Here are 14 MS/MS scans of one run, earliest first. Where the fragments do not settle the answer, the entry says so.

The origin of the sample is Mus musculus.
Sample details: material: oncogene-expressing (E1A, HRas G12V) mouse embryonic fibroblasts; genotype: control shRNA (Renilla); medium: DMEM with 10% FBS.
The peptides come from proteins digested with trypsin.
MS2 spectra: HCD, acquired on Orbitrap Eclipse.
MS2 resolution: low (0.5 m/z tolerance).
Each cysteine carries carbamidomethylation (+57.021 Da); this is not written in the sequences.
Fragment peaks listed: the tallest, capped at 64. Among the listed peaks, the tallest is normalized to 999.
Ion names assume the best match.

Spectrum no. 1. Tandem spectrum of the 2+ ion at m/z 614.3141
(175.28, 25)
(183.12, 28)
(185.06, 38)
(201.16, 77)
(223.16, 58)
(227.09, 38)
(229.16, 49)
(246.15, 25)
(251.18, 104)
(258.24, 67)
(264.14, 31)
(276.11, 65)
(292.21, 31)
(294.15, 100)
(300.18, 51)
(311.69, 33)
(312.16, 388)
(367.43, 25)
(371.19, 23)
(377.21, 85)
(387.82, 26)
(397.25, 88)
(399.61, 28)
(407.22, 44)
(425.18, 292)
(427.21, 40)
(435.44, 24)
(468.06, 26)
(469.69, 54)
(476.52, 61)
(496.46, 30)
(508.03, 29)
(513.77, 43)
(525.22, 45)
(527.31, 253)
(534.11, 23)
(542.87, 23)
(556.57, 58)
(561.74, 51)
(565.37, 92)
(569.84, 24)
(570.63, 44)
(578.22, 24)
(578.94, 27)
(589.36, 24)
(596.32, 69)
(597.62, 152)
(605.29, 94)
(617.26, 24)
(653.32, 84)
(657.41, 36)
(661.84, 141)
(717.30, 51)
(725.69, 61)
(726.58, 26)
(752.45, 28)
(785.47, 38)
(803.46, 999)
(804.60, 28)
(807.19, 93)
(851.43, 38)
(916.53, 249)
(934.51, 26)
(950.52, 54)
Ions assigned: y2 +EK = 276.11 | y3 +T = 377.21 | y7 = 803.46 | y8 +L = 916.53 | y9^2+ +H = 527.31 | b3 +SSH = 312.16 | b4 +L = 425.18 | b7 +PTE = 752.45 | b8 +V = 851.43 | y2-H2O = 258.24 | y7-H2O = 785.47 | b3-H2O = 294.15 | b4-H2O = 407.22 | b9-H2O = 934.51 | a4 = 397.25 | y7 iso1 = 804.60
Best match: SSHLPTEVTEK
Probability correct: 0.99
Calculated monoisotopic mass: 1226.6143 Da
Share of listed intensity explained: 55%
Protein's organism: Mus musculus

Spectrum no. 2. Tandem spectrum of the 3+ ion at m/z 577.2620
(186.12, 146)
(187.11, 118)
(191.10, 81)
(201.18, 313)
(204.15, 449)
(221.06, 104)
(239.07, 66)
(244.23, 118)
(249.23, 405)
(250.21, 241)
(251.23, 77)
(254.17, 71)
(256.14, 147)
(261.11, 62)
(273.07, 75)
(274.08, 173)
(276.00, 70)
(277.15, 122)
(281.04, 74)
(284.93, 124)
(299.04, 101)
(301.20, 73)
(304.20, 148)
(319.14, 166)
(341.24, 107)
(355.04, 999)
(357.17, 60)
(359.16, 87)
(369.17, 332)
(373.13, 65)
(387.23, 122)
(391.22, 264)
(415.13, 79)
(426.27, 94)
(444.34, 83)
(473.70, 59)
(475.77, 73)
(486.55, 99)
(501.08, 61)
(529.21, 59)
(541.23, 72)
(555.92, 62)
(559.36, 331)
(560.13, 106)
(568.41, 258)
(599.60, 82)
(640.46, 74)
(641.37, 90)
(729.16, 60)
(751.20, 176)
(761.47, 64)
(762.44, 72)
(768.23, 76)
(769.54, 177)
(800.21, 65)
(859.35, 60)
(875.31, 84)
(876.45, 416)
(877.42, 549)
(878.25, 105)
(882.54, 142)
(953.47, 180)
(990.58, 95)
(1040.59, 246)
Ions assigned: y3 +PPR = 369.17 | b2 +DQ = 244.23 | b3 +E = 373.13 | y2-H2O = 254.17 | b3-H2O = 355.04
Best match: DQEQVEAEGESSAPPR at M+1
Probability correct: 0.35

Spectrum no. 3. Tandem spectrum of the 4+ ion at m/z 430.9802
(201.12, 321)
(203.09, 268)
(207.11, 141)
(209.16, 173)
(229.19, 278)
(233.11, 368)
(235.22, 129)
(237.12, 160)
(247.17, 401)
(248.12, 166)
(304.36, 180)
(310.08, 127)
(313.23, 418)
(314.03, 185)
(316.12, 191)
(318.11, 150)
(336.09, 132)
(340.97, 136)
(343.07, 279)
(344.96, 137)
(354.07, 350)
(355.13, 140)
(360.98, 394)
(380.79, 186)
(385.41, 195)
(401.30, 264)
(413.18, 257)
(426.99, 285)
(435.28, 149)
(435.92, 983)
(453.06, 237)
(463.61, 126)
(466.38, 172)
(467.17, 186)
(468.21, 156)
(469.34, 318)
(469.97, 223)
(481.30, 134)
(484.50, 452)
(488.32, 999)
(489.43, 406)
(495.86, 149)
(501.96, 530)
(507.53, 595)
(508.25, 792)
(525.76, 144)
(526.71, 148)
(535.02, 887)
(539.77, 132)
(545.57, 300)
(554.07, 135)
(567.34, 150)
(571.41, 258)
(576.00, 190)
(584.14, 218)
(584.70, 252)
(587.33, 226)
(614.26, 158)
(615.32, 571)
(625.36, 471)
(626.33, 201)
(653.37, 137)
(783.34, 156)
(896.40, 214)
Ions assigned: y3 +IIR = 401.30 | y4 +S = 488.32 | y5 +H = 625.36 | y5^2+ = 313.23 | y8^2+ +N[+0.9840]NL = 484.50 | y9^2+ +T = 535.02 | y10^2+ +V = 584.70 | y12^3+ +TH = 469.34 | y14^3+ +LD = 545.57 | b2 +SL = 201.12 | b3 +D = 316.12 | b5 +TH = 554.07 | b6 +V = 653.37 | b8^2+ +TN[+0.9840] = 435.28 | y4 iso1 = 489.43 | y5 iso1 = 626.33
Best match: SLDTHVTN[+0.9840]NLHSIIR
Probability correct: 0.75
Next best: SLDTHVTNN[+0.9840]LHSIIR 0.20
Localization is not certain.
Protein's organism: Mus musculus

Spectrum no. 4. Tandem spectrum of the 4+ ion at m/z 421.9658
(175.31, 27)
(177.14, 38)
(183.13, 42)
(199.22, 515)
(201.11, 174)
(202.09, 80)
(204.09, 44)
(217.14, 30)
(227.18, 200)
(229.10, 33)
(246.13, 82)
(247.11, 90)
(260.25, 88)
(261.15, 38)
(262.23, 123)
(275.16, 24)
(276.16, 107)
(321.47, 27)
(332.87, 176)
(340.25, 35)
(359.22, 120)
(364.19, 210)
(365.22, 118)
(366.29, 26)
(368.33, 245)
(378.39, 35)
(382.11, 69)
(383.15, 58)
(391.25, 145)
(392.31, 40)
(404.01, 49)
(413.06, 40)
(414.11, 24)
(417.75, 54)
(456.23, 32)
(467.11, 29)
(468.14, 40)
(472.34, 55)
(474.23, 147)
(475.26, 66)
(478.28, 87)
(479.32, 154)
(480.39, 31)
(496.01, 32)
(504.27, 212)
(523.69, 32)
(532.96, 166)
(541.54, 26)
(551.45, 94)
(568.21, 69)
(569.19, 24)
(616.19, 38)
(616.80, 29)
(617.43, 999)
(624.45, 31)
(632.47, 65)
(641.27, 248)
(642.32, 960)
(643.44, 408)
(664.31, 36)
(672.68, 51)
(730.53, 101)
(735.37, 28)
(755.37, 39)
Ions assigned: y2 +AR = 246.13 | y3 +L = 359.22 | y4 +D = 474.23 | b5 = 551.45 | b5^2+ = 276.16 | b6 +L = 664.31 | b6^2+ = 332.87 | b7 +A = 735.37 | b7^2+ = 368.33 | b10^2+ +VN[+0.9840]D = 532.96 | y4-H2O = 456.23
Best match: RGEAHLAVN[+0.9840]DFDLAR
Probability correct: 0.85
Calculated monoisotopic mass: 1683.8329 Da
Share of listed intensity explained: 16%
Protein's organism: Mus musculus

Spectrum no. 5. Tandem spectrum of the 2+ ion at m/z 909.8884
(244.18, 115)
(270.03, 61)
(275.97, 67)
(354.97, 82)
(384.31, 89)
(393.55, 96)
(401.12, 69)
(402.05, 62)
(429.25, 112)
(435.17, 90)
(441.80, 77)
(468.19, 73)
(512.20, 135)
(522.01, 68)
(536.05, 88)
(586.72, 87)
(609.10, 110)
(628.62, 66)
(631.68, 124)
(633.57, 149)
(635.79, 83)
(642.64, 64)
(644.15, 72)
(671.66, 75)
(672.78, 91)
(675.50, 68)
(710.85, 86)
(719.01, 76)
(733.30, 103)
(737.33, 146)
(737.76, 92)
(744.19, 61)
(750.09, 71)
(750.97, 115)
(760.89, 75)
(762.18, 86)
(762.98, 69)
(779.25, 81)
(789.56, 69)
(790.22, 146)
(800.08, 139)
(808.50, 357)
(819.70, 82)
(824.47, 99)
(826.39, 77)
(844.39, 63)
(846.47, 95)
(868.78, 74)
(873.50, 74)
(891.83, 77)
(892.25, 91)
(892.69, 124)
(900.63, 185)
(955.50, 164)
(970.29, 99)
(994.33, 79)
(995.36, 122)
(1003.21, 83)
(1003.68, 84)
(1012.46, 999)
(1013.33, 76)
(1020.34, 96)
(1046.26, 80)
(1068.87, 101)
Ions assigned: y3 +MER = 435.17 | y6 +NST = 737.33 | y7 +A = 808.50 | y8 +F = 955.50 | y9 +G = 1012.46 | b3 +GN[+0.9840]A = 244.18 | b5 +GQ = 429.25 | b7 +TN = 644.15 | b6-H2O = 512.20 | b8-H2O = 789.56 | b9-H2O = 846.47 | a5 = 401.12 | y9 iso1 = 1013.33
Best match: GN[+0.9840]AGQTNYGFANSTMER
Probability correct: 0.90
Calculated monoisotopic mass: 1817.7639 Da
Share of listed intensity explained: 35%
Protein's organism: Mus musculus

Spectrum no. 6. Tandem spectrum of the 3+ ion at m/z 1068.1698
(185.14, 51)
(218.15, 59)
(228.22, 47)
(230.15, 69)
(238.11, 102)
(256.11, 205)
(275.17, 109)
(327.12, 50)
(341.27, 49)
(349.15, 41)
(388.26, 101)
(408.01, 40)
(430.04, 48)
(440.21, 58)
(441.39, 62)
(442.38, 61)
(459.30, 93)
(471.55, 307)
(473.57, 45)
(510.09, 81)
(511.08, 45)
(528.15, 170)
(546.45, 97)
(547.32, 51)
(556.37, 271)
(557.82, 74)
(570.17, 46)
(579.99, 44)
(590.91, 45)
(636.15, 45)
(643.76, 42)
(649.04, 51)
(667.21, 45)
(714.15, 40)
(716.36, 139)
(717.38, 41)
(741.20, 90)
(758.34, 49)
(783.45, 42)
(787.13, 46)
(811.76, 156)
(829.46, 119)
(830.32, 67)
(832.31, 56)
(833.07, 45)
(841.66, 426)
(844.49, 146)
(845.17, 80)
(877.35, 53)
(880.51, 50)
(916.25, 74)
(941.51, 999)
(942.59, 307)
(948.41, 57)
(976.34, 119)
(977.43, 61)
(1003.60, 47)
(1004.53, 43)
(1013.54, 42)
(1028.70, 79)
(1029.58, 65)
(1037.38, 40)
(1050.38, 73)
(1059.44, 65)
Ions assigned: y2 +AK = 218.15 | y3 +G = 275.17 | y4 +L = 388.26 | y5 +A = 459.30 | y6 +P = 556.37 | y7 +C = 716.36 | y9 +GA = 844.49 | y10 +P = 941.51 | y10^2+ = 471.55 | y20^2+ = 841.66 | y24^2+ = 1013.54 | b9 = 829.46 | b11 +SS = 1003.60 | y7 iso1 = 717.38 | b9 iso1 = 830.32 | y10 iso1 = 942.59
Best match: SAATQSPSVSSSSSGAEPSALGGGGGSPGACPALGAK
Probability correct: 0.99
Calculated monoisotopic mass: 3201.4844 Da
Share of listed intensity explained: 51%
Protein's organism: Mus musculus

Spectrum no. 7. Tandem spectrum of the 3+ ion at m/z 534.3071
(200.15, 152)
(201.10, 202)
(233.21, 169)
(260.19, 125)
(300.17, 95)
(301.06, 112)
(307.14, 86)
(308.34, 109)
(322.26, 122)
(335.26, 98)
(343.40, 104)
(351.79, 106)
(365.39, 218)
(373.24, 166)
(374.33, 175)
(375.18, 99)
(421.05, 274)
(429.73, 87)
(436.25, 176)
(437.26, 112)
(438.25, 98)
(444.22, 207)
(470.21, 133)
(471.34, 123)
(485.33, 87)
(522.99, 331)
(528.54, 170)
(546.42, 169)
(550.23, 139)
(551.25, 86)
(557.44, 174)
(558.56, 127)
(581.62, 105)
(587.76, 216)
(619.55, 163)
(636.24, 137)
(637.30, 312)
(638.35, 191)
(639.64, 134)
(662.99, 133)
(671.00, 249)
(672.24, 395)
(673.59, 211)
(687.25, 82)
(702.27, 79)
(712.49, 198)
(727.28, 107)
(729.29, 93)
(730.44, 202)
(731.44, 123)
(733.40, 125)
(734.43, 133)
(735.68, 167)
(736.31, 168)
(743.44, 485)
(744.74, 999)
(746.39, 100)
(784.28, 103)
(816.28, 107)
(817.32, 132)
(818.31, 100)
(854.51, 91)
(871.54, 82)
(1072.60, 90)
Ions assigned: y2 +LK = 260.19 | y3 +L = 373.24 | y6 +ALD = 672.24 | y7 +G = 729.29 | y7^2+ = 365.39 | y9 +AA = 871.54 | y9^2+ = 436.25 | y14^2+ = 735.68 | b5^2+ = 308.34 | b6 +N[+0.9840] = 730.44 | b11^2+ = 557.44 | a6 = 702.27 | b4-NH3 or y4-H2O = 470.21 | precursor-H2O^3+ = 528.54 | b6 iso1 = 731.44
Best match: MVQKKN[+0.9840]AAGALDLLK
Probability correct: 0.75
Next best: MVQ[+0.9840]KKNAAGALDLLK 0.15
Localization is not certain.
Protein's organism: Mus musculus

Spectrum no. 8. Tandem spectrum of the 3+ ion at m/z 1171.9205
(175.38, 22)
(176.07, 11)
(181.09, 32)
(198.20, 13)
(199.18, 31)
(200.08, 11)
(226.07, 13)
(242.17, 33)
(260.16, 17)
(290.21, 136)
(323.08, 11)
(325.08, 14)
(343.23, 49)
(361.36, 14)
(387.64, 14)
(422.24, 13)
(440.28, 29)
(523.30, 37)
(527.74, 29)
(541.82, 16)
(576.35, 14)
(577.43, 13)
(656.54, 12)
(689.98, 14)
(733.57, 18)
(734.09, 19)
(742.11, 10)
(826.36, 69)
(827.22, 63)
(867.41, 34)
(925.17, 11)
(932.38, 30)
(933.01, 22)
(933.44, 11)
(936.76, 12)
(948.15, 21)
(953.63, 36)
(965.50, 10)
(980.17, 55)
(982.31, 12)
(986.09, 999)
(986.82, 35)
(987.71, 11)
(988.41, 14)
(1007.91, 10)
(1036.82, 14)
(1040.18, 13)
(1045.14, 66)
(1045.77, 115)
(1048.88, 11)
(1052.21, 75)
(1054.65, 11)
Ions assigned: y1 +R = 175.38 | y2 +D = 290.21 | y19^2+ = 1045.14 | y27^3+ = 953.63 | y28^3+ +P = 986.09 | y30^3+ +PT = 1052.21 | b3-H2O = 242.17 | b4-H2O = 343.23 | b5-H2O = 440.28
Best match: TASTPTPPQTGGSLEPQPN[+0.9840]GESPQVAVIIRPDDR
Probability correct: 0.90
Calculated monoisotopic mass: 3512.7383 Da
Share of listed intensity explained: 60%
Protein's organism: Mus musculus

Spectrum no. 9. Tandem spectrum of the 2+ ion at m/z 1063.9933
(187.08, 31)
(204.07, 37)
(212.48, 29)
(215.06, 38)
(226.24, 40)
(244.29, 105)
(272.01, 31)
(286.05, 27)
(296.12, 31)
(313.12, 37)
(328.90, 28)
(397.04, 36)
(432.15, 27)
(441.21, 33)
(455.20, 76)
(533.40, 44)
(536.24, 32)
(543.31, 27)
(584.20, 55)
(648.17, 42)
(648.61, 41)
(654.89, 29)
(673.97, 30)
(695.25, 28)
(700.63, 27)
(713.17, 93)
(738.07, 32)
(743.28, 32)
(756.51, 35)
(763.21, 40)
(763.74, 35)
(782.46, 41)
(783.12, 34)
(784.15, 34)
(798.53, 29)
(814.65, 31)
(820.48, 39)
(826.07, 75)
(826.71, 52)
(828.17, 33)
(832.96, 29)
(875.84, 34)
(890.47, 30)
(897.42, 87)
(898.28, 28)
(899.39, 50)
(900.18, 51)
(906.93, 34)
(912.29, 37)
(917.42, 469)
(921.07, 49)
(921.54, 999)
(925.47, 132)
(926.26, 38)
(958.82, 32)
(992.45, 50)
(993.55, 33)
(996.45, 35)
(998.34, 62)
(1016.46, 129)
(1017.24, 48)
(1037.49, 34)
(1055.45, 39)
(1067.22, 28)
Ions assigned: y2 +PK = 244.29 | y4 +TS = 432.15 | y5 +T = 533.40 | y7 +N[+0.9840]D = 763.21 | y8 +G = 820.48 | y9 +P = 917.42 | y10 +V = 1016.46 | y17^2+ = 921.54 | b2 +DV = 215.06 | b3 +A = 286.05 | y2-H2O = 226.24 | y9-H2O = 899.39 | a2 = 187.08
Best match: DVAPPMEEEIVPGN[+0.9840]DTTSPK
Probability correct: 0.98
Calculated monoisotopic mass: 2125.9725 Da
Share of listed intensity explained: 49%
Protein's organism: Mus musculus

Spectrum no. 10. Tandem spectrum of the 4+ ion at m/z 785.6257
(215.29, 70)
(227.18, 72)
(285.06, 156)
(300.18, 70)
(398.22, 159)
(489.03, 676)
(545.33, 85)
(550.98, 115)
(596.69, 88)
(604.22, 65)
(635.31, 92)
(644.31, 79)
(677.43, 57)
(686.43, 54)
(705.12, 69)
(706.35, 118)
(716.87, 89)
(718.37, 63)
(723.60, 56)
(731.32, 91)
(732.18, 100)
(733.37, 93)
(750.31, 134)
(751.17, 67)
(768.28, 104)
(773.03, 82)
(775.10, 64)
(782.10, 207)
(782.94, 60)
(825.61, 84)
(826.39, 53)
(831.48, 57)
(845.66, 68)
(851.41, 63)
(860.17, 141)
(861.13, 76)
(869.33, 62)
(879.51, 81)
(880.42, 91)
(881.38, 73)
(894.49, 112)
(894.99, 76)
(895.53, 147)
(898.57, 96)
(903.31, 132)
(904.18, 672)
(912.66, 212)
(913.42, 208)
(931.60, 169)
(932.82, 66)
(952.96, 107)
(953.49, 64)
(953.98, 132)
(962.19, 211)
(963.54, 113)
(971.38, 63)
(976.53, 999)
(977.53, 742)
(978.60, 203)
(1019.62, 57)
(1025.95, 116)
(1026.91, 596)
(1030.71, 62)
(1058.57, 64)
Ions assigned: y5 = 635.31 | y6 +D = 750.31 | y7 +E = 879.51 | y8 +P = 976.53 | y8^2+ = 489.03 | y9^2+ +L = 545.33 | y18^2+ = 1026.91 | b2 +FH = 285.06 | b3 +I = 398.22 | b13^2+ = 782.10 | b14^2+ +S = 825.61 | b16^2+ +SS = 912.66 | b17^2+ +V = 962.19 | b18^2+ +Q = 1025.95 | b13-H2O^2+ = 773.03 | y6 iso1 = 751.17 | y8 iso1 = 977.53
Best match: FHIYN[+0.9840]GTRPCESVSSSVQLPEDELFAR
Probability correct: 0.90
Calculated monoisotopic mass: 3138.4717 Da
Share of listed intensity explained: 49%
Protein's organism: Mus musculus

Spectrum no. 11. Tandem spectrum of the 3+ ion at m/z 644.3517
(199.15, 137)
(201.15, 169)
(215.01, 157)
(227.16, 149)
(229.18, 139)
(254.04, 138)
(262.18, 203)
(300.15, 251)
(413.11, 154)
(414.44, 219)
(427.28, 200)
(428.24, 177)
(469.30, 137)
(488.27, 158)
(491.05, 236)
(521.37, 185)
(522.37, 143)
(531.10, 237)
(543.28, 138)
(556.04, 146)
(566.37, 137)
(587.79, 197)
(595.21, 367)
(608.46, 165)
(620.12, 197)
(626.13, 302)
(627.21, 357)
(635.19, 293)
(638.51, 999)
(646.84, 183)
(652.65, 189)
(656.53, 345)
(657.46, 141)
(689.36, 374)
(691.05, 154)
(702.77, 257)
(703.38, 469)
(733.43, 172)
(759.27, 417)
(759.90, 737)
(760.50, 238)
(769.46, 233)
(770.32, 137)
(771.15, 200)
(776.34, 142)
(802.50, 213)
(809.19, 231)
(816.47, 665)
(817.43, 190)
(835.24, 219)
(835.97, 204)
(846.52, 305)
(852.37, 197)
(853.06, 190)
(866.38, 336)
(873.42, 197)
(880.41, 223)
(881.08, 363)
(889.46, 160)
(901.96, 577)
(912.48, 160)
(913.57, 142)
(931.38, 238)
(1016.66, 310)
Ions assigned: y2 +DK = 262.18 | y6 = 689.36 | y7 +I = 802.50 | y8 +E = 931.38 | y9^2+ +E = 531.10 | y15^2+ = 866.38 | y16^2+ +A = 901.96 | b5 = 543.28 | b6 +L = 656.53 | b7 +L = 769.46 | b15^2+ = 835.24 | b6 iso1 = 657.46 | b7 iso1 = 770.32
Best match: KADIDLLTEEIGKLEDK at M+1
Probability correct: 0.99
Calculated monoisotopic mass: 1929.0306 Da
Share of listed intensity explained: 21%
Protein's organism: Mus musculus

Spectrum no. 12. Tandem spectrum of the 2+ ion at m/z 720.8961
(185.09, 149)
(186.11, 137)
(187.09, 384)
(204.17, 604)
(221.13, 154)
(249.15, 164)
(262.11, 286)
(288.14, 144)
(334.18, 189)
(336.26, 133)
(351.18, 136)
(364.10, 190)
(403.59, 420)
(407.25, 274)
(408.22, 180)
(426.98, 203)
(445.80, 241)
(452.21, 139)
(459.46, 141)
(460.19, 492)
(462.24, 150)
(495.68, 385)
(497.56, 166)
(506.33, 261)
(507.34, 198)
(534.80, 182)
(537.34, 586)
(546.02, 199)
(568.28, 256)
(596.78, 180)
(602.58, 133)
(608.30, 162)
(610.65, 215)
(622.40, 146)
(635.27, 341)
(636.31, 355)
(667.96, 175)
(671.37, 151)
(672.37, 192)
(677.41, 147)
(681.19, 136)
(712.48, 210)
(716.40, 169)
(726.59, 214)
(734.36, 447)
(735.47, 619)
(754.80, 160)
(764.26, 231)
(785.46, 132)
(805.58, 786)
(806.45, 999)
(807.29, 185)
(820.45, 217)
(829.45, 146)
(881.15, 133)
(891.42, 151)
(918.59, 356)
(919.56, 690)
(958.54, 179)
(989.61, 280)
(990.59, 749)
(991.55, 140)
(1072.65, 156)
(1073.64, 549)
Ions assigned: y2 +NA = 204.17 | y3 +F = 351.18 | y4 +T = 452.21 | y6 +LA = 636.31 | y8 +VA = 806.45 | y13^2+ = 671.37 | b3 +VVH = 336.26 | b4 +A = 407.25 | b5 +V = 506.33 | b6 +E = 635.27 | b7 +V = 734.36 | b8 +A = 805.58 | b9 +L = 918.59 | b10 +A = 989.61 | b11^2+ +T = 546.02 | y2-NH3 = 187.09 | y3-NH3 = 334.18 | b7-H2O = 716.40 | b11-H2O = 1072.65 | y8 iso1 = 807.29
Best match: VVHAVEVALATFNA
Probability correct: 0.99
Calculated monoisotopic mass: 1439.7773 Da
Share of listed intensity explained: 38%
Protein's organism: Bos taurus

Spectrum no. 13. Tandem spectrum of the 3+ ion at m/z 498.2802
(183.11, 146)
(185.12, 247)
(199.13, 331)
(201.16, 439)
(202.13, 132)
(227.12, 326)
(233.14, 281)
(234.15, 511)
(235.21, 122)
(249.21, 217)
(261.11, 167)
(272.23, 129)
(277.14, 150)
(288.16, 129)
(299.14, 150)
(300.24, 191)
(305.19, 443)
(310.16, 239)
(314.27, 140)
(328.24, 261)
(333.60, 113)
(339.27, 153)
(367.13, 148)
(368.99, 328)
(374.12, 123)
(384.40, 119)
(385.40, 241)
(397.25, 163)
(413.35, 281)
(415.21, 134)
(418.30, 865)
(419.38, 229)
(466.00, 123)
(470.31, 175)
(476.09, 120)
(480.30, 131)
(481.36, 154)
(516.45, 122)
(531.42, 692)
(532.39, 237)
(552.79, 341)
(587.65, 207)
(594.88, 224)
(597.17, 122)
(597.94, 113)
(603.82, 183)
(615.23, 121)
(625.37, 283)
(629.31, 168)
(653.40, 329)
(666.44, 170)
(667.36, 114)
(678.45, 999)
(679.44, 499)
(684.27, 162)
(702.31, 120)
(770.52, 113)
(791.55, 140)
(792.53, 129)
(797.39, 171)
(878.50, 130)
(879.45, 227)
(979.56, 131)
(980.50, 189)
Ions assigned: y2 +SK = 234.15 | y3 +A = 305.19 | y4 +I = 418.30 | y5 +I = 531.42 | y6 +F = 678.45 | y7 +L = 791.55 | y8 +S = 878.50 | y9 +T = 979.56 | b2 +SL = 201.16 | b3 +S = 288.16 | b6 +PET = 615.23 | b7 +S = 702.31 | b2-H2O = 183.11 | b8-H2O = 797.39 | y4 iso1 = 419.38 | y5 iso1 = 532.39 | y6 iso1 = 679.44
Best match: SLSPETSLFIIASK
Probability correct: 0.99
Calculated monoisotopic mass: 1491.8185 Da
Share of listed intensity explained: 41%

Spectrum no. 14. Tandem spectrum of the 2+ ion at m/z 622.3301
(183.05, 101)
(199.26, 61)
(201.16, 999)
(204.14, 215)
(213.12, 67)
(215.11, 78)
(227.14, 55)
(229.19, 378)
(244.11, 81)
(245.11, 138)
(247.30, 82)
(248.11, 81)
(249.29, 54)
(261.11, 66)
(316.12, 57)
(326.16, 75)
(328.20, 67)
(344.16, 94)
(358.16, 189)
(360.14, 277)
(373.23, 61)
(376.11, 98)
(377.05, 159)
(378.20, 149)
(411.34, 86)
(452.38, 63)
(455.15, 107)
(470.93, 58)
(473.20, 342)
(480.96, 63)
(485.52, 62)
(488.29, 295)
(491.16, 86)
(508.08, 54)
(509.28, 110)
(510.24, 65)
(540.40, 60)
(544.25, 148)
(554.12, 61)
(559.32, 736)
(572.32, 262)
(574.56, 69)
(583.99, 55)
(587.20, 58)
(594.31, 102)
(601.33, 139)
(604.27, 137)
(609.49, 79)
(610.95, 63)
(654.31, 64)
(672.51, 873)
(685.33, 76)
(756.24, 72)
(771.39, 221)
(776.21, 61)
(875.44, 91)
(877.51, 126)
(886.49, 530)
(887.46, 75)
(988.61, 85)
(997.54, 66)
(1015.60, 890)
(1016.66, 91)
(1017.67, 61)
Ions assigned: y2 +GK = 204.14 | y4 +GV = 360.14 | y5 +Q = 488.29 | y6 +A = 559.32 | y7 +I = 672.51 | y8 +V = 771.39 | y9 +D = 886.49 | y10 +E = 1015.60 | b2 +N[+0.9840]I = 229.19 | b3 +E = 358.16 | b4 +D = 473.20 | b5 +V = 572.32 | b6 +I = 685.33 | b7 +A = 756.24 | y10-H2O = 997.54 | b4-H2O = 455.15 | a2 = 201.16 | a5 = 544.25 | y9 iso1 = 887.46 | y10 iso1 = 1016.66
Best match: N[+0.9840]IEDVIAQGVGK
Probability correct: 0.95
Calculated monoisotopic mass: 1242.6456 Da
Share of listed intensity explained: 66%